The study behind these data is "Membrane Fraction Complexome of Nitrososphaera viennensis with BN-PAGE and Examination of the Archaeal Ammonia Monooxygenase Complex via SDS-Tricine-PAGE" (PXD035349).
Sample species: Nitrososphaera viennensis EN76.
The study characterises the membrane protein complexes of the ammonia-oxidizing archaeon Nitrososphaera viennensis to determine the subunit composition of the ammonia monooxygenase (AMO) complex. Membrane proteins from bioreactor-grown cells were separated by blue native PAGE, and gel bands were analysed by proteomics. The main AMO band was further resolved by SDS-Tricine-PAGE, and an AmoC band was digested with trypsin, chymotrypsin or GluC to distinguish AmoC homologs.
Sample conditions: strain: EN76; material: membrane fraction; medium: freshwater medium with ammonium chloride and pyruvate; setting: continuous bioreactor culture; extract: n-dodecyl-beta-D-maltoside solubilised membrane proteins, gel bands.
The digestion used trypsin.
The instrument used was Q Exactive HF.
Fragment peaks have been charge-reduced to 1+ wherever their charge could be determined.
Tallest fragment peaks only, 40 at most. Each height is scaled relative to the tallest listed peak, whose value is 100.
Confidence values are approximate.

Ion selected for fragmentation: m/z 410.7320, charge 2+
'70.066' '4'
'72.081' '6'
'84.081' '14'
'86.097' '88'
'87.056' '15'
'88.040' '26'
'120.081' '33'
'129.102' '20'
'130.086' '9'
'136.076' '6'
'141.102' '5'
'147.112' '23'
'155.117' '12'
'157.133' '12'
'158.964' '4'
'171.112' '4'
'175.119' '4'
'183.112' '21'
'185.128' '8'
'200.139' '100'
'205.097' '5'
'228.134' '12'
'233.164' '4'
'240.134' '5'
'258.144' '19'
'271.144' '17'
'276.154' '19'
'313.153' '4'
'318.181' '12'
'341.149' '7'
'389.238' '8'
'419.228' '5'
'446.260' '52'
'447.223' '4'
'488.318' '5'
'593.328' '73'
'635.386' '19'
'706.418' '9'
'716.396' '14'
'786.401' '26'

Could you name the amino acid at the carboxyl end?
Lysine (K).

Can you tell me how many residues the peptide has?
Peptide length = 7 residues.

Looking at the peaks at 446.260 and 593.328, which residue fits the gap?
That is a gap of 147.068, so it matches phenylalanine (F) (residue mass 147.068).

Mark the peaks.
K-NH3 immonium 84.08, L/I immonium 86.10, a1 87.06, F immonium 120.08, y1-H2O 129.10, y1-NH3 130.09, y1 147.11, internal GL 171.11, a2 200.14, internal FG 205.10, b2 228.13, y2-H2O 258.14, y2 276.15, internal LFG 318.18, y3 389.24, y4 446.26, internal FGLE 447.22, y5 593.33, y6 706.42

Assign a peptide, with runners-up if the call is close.
NLFGLEK
Estimated confidence: almost certain

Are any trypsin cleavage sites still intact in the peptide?
No missed cleavages.

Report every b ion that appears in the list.
b2.

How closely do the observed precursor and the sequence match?
The calculated m/z is 410.7318, so the error is +0.5 ppm.

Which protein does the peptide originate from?
Putative Polysaccharide biosynthesis protein (NVIE_021760, A0A060HSL1), residues 9 to 15.